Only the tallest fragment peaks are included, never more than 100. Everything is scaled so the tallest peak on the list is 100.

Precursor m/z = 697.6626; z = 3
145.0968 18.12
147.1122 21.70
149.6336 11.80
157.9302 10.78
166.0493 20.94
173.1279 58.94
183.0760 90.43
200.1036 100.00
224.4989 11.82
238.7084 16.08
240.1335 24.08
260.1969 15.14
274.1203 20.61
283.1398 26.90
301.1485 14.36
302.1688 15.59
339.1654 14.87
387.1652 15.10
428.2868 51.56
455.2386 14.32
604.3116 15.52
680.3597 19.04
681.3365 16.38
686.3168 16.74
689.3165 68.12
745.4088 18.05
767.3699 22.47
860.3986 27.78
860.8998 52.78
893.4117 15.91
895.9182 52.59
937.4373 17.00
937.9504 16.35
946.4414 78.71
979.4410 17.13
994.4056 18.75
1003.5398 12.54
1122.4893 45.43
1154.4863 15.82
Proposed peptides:
* AQTAGETGEEDEKESTPALK (0.90)
Modifications: none
Formula: C85H139N23O38
Calculated monoisotopic mass: 2089.9651 Da
Bonds covered: 8 of 19
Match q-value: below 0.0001
Precursor neutral mass: 2089.966 Da
Assigned peaks:
  147.1122 y1
  183.0760 b2-NH3
  200.1036 b2
  260.1969 y2
  283.1398 b3-H2O
  301.1485 b3
  428.2868 y4
  745.4088 y7
  767.3699 y14++
  860.3986 y16++
  860.8998 y16++ iso1
  895.9182 y17++
  937.4373 y18-H2O++
  946.4414 y18++

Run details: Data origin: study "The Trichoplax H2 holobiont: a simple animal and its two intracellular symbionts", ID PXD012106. Taxonomy: Trichoplax sp. H2. Sample conditions: material: whole animals. The digest was prepared with trypsin. MS instrument: Q Exactive | fragmentation: HCD.